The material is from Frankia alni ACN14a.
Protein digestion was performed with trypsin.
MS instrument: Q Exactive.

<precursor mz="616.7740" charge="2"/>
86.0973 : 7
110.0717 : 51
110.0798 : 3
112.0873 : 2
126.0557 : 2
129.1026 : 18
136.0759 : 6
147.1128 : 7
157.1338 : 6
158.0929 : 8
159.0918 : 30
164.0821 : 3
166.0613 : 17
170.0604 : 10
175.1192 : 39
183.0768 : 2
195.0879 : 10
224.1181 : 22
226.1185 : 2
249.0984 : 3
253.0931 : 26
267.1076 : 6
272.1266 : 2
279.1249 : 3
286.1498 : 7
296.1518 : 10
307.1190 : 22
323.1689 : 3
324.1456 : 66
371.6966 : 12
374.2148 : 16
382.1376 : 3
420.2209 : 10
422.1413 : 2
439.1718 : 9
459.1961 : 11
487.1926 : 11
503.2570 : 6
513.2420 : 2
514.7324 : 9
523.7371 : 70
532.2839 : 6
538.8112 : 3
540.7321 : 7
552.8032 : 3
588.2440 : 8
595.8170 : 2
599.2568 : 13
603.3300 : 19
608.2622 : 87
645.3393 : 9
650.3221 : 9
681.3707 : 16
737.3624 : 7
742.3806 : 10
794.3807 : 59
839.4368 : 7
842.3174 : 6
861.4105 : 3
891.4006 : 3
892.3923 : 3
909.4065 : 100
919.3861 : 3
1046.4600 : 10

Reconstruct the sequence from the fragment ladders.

The precursor appears at m/z 616.7740 with charge 2+; its neutral mass is 1231.533 Da.

y ions read from the C-terminal end; the starting point is water plus a proton (19.018):
y1 175.1192: +156.1014 = R
y3 374.2148: +199.0956 = a mass that would fit A + Q
y4 503.2570: +129.0422 = E
y5 650.3221: +147.0651 = F
y6 737.3624: +87.0403 = S
y7 794.3807: +57.0183 = G
y8 909.4065: +115.0258 = D
y9 1046.4600: +137.0535 = H
From the final y ion to the full peptide (MH+): 186.08 = W

b series (read from the N-terminus; start 1.007, a proton):
b2 324.1456: +323.1383 = a mass that would fit H + W
b3 439.1718: +115.0262 = D

Together the steps give WHDGSFE[199.0956 Da]R, with each open stretch written as its mass.

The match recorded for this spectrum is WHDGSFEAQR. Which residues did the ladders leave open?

Gap 199.0956 -> AQ (199.096)
The whole peptide comes to 1231.537 Da, against 1231.533 measured.

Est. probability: 99%
Ions assigned:
immonium H	110.0717
immonium R-NH3	112.0873
y(1)-NH3	158.0929
immonium W	159.0918
y(1)	175.1192
int. HD	253.0931
y(2)-NH3	286.1498
a(2)	296.1518
b(2)	324.1456
y(3)	374.2148
b(3)	439.1718
y(4)	503.2570
y(9)-H2O++	514.7324
y(9)++	523.7371
precursor-NH3++	608.2622
y(5)	650.3221
y(6)	737.3624
y(7)	794.3807
y(8)-H2O	891.4006
y(8)	909.4065
y(9)	1046.4600